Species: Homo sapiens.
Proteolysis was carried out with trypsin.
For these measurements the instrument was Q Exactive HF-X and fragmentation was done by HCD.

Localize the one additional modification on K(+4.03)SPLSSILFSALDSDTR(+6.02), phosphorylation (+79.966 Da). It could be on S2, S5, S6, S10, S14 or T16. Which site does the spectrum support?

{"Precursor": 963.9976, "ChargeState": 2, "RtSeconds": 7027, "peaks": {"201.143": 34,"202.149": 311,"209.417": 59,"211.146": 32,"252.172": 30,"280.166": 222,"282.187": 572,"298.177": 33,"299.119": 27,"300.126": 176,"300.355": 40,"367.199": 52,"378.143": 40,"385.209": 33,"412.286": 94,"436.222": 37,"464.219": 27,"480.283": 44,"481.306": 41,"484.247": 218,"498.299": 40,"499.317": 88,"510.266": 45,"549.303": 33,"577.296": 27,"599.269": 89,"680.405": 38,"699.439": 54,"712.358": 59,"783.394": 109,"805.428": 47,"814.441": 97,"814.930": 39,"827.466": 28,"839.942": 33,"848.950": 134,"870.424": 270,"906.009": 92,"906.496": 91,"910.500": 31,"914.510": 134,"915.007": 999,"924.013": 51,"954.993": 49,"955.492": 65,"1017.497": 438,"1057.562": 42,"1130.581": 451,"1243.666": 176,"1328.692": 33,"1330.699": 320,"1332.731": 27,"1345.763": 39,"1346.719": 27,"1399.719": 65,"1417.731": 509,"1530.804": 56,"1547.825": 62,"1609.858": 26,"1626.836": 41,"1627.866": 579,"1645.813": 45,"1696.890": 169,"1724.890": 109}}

Assigned site S2: K(+4.03)S(+79.97)PLSSILFSALDSDTR(+6.02). S2 accounts for b2+ at 300.126, y13+ at 1417.731 and y15+ at 1627.866, which S5 cannot do. The observation of y12+ at 1330.699, y13+ at 1417.731 and y15+ at 1627.866 is consistent with S2 and inconsistent with S6. S2, not S10, is consistent with y10+ at 1130.581, y13+ at 1417.731 and y15+ at 1627.866.

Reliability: high, 99%
Marked peaks: 202.149 is b2-H3PO4+, 211.146 is int(PL), 280.166 is int(PLS-H2O), 282.187 is y2+, 298.177 is int(PLS), 300.126 is b2+, 378.143 is int(S(+79.97)PL), 385.209 is int(PLSS), 412.286 is b4-H3PO4+, 484.247 is y4+, 499.317 is b5-H3PO4+, 510.266 is b4+, 599.269 is y5+, 699.439 is b7-H3PO4+, 712.358 is y6+, 783.394 is y7+, 805.428 is y15-H2O++, 814.441 is y15++, 848.950 is y16-H3PO4++, 870.424 is y8+, 910.500 is b8+, 915.007 is precursor-H3PO4++, 954.993 is precursor-H2O++, 955.492 is precursor-NH3++, 1017.497 is y9+, 1057.562 is b9+, 1130.581 is y10+, 1243.666 is y11+, 1330.699 is y12+, 1345.763 is b13-H3PO4+, 1399.719 is y13-H2O+, 1417.731 is y13+, 1547.825 is b15-H3PO4+, 1609.858 is y15-H2O+, 1627.866 is y15+, 1645.813 is b15+, 1696.890 is y16-H3PO4+